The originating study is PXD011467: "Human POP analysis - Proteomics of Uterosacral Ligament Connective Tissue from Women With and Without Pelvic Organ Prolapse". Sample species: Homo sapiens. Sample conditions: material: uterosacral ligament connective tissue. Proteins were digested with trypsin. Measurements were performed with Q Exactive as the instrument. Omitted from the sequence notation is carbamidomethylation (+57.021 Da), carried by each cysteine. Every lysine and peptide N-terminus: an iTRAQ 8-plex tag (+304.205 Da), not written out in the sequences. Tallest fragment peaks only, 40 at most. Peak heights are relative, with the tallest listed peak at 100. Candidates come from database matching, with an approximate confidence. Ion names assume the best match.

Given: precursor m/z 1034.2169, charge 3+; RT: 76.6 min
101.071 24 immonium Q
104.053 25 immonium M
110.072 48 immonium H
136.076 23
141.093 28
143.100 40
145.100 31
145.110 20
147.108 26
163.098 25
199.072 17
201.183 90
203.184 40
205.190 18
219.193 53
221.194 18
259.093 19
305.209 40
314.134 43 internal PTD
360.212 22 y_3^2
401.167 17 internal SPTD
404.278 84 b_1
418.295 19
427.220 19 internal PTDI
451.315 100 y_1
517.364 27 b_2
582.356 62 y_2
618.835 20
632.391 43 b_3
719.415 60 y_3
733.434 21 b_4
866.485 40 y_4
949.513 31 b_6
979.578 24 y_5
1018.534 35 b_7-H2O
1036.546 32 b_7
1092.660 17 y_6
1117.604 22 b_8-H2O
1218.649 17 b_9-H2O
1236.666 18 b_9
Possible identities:
* VLDTSESVTMQSPTDILLFHMK, probability 0.99
Mods: only the fixed ones
Calculated mass: 3099.6446 Da
Error: -5.1 ppm
Intensity explained: 61%
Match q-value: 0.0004
From protein: Collagen alpha-2(VI) chain (COL6A2, P12110)
Position in protein: 50-71
Stretches of unproven order: S5-E6, V8-T9, M10-I16